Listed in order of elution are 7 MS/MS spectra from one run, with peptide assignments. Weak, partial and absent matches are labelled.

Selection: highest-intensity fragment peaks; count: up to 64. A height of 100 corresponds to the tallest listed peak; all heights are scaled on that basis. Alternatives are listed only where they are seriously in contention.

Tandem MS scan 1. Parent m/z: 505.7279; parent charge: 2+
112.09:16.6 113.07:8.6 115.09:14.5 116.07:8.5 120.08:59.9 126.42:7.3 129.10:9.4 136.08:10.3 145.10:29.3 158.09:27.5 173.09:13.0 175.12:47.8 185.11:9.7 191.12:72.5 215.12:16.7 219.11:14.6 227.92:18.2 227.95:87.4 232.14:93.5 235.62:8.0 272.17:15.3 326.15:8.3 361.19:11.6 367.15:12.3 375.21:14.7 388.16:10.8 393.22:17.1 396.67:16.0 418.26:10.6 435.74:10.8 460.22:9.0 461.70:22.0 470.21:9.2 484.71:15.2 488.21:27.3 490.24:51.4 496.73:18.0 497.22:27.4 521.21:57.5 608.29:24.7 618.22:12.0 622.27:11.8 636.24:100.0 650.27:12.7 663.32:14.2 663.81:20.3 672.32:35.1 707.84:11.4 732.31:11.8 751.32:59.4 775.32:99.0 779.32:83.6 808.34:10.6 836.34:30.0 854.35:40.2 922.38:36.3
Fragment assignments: 636.24 -> y5, 775.32 -> y6-NH3, 232.14 -> y2, 779.32 -> b6, 191.12 -> a2, 120.08 -> imm. F, 751.32 -> a6, 521.21 -> y4, 490.24 -> b4, 175.12 -> y1, 922.38 -> y7-NH3, 836.34 -> b7, 158.09 -> y1-NH3, 497.22 -> prec-NH3 2+, 461.70 -> y7-NH3 2+, 496.73 -> prec-H2O 2+, 215.12 -> y2-NH3, 112.09 -> imm. R-NH3, 396.67 -> y6 2+, 375.21 -> b3, 219.11 -> b2, 650.27 -> b5, 618.22 -> y5-H2O, 361.19 -> y3, 388.16 -> y6-NH3 2+, 470.21 -> y7 2+
Peptide matches:
#1 AFRDC[Carbamidomethyl]EGR	secure

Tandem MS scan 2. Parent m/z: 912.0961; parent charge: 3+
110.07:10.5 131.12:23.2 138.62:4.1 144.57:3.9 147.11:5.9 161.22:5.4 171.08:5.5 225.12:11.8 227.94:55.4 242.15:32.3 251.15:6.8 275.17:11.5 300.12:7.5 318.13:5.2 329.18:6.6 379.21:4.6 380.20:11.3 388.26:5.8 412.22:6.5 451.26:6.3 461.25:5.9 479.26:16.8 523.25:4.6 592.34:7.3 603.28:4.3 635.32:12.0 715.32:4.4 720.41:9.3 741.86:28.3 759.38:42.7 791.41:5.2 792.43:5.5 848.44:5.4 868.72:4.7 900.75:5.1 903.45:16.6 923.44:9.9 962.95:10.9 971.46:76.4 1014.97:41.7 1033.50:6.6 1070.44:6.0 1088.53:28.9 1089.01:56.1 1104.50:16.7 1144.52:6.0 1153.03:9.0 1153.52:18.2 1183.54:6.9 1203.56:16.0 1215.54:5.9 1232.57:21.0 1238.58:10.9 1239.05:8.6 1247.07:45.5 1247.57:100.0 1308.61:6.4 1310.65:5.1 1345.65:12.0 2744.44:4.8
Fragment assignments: 1247.57 -> y25 2+ iso1, 971.46 -> y20 2+, 1247.07 -> y25 2+, 759.38 -> y7, 1014.97 -> y21 2+, 242.15 -> b2, 1203.56 -> y24 2+, 635.32 -> y12 2+, 225.12 -> b2-NH3, 380.20 -> y7 2+, 962.95 -> y20-NH3 2+, 1153.03 -> y23 2+, 300.12 -> STE-H2O internal, 329.18 -> b3, 412.22 -> b4-H2O, 1144.52 -> y23-NH3 2+, 318.13 -> STE internal
Peptide matches:
#1 LQSTEFSPSGSEAGSPGLQN[Deamidated]GEGQRGR	probable

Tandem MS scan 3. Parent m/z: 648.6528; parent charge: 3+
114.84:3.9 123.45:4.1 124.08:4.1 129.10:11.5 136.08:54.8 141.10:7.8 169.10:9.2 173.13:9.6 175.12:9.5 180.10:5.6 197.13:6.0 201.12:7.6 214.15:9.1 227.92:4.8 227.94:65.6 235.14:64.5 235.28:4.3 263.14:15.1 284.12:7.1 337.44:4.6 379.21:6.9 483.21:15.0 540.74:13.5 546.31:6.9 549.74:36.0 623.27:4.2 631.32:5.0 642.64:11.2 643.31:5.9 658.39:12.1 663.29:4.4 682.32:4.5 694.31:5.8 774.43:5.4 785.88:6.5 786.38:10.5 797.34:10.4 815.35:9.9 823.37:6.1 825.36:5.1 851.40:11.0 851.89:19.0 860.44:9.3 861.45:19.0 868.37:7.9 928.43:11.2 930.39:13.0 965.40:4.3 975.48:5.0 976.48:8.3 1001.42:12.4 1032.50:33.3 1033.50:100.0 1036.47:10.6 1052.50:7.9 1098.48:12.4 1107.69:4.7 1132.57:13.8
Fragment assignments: 851.89 -> y15 2+ iso1, 642.64 -> prec-NH3 3+, 851.40 -> y15 2+, 786.38 -> y14 2+ iso1, 175.12 -> y1, 214.15 -> a2, 1052.50 -> y9, 379.21 -> y3, 785.88 -> y14 2+, 694.31 -> y6, 623.27 -> y5
Peptide matches:
#1 QIMGGFKETKEAEDGFR picked at isotope +1	probable

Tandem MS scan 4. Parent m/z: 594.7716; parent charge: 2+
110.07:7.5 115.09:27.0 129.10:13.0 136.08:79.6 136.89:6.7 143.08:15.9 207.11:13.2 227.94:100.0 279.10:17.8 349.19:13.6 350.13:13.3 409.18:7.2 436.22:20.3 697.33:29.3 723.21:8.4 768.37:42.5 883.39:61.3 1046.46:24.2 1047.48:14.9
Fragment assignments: 136.08 -> imm. Y, 883.39 -> y7, 768.37 -> y6, 697.33 -> y5, 115.09 -> a2, 1046.46 -> y8, 436.22 -> y3, 279.10 -> YD internal, 143.08 -> b2, 349.19 -> y2, 350.13 -> AYD internal, 129.10 -> y1-H2O
Peptide matches:
#1 AAYDAFNSW[Oxidation]K	favoured

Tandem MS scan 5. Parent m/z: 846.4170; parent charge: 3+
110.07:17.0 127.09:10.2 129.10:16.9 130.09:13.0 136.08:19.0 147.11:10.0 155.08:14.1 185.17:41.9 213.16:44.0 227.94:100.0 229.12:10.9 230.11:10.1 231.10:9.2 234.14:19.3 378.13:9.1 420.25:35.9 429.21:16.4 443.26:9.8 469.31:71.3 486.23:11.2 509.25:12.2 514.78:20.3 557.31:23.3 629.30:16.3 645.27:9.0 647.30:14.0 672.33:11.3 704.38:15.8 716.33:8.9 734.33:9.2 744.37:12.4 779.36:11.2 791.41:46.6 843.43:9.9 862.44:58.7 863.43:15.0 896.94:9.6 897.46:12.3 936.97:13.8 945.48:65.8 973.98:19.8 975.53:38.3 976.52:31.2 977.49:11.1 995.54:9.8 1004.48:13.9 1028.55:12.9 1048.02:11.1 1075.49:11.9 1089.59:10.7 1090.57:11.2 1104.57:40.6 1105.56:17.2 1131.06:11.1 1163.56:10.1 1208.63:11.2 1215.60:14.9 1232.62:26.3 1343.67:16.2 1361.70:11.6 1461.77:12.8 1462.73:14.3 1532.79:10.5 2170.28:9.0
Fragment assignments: 945.48 -> y17 2+, 862.44 -> y8, 791.41 -> y7, 213.16 -> b2, 185.17 -> a2, 1104.57 -> y10, 975.53 -> y9, 420.25 -> y4, 1232.62 -> y11, 557.31 -> y5, 973.98 -> y18 2+, 234.14 -> y2, 136.08 -> imm. Y, 110.07 -> imm. H, 129.10 -> y1-H2O, 429.21 -> ATQQ internal, 629.30 -> b6-H2O, 1343.67 -> y12-NH3, 704.38 -> y6, 1215.60 -> y11-NH3, 155.08 -> GP internal, 647.30 -> b6, 1004.48 -> b9, 936.97 -> y17-NH3 2+, 130.09 -> y1-NH3, 744.37 -> b7, 1075.49 -> b10, 672.33 -> y12-NH3 2+, 1532.79 -> y14, 127.09 -> GP-CO internal, 230.11 -> TQ internal, 147.11 -> y1, 443.26 -> b4, 896.94 -> y16 2+, 231.10 -> TE internal, 378.13 -> TEM[Oxidation] internal
Peptide matches:
#1 VLTEM[Oxidation]GPPYATQQELASFHSVSK picked at isotope +1	secure

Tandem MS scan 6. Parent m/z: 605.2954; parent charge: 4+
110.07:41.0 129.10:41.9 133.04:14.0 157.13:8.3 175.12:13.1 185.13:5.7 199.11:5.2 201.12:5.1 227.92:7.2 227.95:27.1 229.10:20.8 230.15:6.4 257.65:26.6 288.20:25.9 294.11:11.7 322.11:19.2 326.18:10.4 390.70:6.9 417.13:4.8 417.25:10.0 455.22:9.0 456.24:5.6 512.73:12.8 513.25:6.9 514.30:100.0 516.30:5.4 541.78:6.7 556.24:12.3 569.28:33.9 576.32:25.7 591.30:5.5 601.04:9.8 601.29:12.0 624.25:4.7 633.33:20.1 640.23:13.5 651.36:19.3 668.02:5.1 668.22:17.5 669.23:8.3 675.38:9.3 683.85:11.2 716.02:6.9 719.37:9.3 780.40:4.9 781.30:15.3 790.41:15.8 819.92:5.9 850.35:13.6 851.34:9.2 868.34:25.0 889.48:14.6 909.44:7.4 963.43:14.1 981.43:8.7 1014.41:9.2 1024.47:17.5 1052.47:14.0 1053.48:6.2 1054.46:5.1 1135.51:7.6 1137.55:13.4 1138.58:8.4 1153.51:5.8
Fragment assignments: 514.30 -> y4, 110.07 -> imm. H, 569.28 -> y9 2+, 257.65 -> y4 2+, 288.20 -> y2, 868.34 -> b7, 229.10 -> a2, 633.33 -> y10 2+, 651.36 -> y5, 1024.47 -> y8, 668.22 -> b5, 963.43 -> b8-H2O, 133.04 -> imm. C(cam), 1052.47 -> b9, 640.23 -> a5, 1137.55 -> y9, 175.12 -> y1, 512.73 -> y8 2+, 601.29 -> prec-NH3 4+ iso1, 683.85 -> y11 2+, 326.18 -> y5 2+, 417.25 -> y3, 601.04 -> prec-NH3 4+, 719.37 -> y12 2+, 455.22 -> y7 2+, 981.43 -> b8, 157.13 -> LA-CO internal, 1135.51 -> b10-H2O, 909.44 -> y7, 390.70 -> y6 2+, 230.15 -> TK internal, 1153.51 -> b10, 185.13 -> LA internal, 456.24 -> y11 3+, 668.02 -> y17 3+, 201.12 -> LS internal, 780.40 -> y6, 417.13 -> b3
Peptide matches:
#1 C[Pyro-carbamidomethyl]IC[Carbamidomethyl]NHLSLATKLDEEHPELR	favoured

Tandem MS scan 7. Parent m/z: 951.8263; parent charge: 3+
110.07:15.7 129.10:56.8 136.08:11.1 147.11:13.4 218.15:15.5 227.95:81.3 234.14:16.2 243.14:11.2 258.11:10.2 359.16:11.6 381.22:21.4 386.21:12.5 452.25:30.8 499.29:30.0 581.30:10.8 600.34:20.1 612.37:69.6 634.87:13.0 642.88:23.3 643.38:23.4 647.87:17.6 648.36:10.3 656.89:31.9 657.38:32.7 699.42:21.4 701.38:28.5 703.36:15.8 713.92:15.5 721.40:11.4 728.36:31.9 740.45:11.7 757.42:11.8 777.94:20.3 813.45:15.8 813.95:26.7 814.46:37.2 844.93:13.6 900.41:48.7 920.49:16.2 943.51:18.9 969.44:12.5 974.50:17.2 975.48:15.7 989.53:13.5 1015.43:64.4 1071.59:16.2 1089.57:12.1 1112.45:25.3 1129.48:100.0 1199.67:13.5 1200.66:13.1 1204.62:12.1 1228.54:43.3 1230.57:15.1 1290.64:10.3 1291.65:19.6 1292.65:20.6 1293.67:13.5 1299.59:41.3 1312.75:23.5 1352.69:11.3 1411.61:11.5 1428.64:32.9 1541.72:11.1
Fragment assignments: 1129.48 -> y10, 612.37 -> b5, 1015.43 -> y9, 129.10 -> y1-H2O, 900.41 -> y8, 1228.54 -> y11, 1299.59 -> y12, 1428.64 -> y13, 656.89 -> b11 2+, 728.36 -> y6, 452.25 -> y4, 499.29 -> b4, 813.95 -> b14 2+ iso1, 1112.45 -> y10-NH3, 1312.75 -> b11, 381.22 -> y3, 777.94 -> b13 2+, 600.34 -> b10 2+, 647.87 -> b11-H2O 2+, 1071.59 -> b9, 813.45 -> b14 2+, 218.15 -> y2, 1199.67 -> b10, 147.11 -> y1, 386.21 -> b3, 740.45 -> b6, 359.16 -> TEQ internal, 1411.61 -> y13-NH3, 243.14 -> EI internal, 1541.72 -> y14, 136.08 -> imm. Y, 581.30 -> y5, 648.36 -> b11-NH3 2+, 1290.64 -> y23-NH3 2+, 258.11 -> QE internal
Peptide matches:
#1 KQEIIKTTEQLIEAVNN[Deamidated]GDFEAYAK	secure

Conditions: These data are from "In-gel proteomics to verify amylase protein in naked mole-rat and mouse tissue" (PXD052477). The study's record names Mus musculus and Heterocephalus glaber. Cleavage enzyme: trypsin. Acquired on Orbitrap Exploris 480 with HCD.